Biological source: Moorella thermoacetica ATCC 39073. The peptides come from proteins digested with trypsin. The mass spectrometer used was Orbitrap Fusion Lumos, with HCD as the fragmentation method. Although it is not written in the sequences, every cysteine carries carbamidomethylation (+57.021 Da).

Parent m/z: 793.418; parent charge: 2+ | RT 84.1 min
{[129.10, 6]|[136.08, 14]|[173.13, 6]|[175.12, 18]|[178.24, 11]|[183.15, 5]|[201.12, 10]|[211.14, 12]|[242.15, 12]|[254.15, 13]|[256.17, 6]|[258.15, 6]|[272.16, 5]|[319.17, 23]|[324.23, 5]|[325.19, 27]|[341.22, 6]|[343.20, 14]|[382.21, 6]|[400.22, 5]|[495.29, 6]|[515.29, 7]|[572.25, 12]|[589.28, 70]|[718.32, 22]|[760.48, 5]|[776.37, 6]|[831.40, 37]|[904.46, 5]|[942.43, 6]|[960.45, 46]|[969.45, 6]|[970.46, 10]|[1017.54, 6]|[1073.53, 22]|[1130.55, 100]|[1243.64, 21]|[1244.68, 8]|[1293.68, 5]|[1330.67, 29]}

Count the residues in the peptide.
15 residues long.

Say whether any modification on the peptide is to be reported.
The answer is no.

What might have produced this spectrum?
#1 AAISLGLEIEPGMER	secure

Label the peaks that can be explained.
{"175.12": "y_1", "589.28": "y_5", "718.32": "y_6", "831.40": "y_7", "960.45": "y_8", "1073.53": "y_9", "1130.55": "y_10", "1243.64": "y_11", "1330.67": "y_12", "256.17": "b_3", "343.20": "b_4", "572.25": "y_5-NH3", "942.43": "y_8-H2O", "325.19": "b_4-H2O", "495.29": "b_6-H2O", "173.13": "internal IS-CO", "201.12": "internal IS", "254.15": "internal AIS-H2O", "258.15": "internal SLG", "272.16": "internal AIS"}

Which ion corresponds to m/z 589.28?
The ion at m/z 589.28 is y_5, corresponding to the last 5 residues (PGMER), charge 1+.